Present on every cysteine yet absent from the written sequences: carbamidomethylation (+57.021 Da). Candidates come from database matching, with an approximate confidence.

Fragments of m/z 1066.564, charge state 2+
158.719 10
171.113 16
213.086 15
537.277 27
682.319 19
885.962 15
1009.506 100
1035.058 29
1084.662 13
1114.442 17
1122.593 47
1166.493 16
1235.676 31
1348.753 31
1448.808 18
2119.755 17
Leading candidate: unassigned

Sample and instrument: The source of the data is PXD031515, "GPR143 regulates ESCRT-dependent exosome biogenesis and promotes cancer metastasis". Taxonomy: Homo sapiens. The study asks how the atypical GPCR GPR143 controls ESCRT-dependent exosome biogenesis and exosome cargo in cancer cells. Proteins from either purified exosomes or GPR143-FLAG immunoprecipitates were separated by SDS gel, sliced and analysed by LC-MS/MS. The runs appear to compare GPR143-overexpressing samples (O) with vector controls (V), two samples each cut into nine gel slices. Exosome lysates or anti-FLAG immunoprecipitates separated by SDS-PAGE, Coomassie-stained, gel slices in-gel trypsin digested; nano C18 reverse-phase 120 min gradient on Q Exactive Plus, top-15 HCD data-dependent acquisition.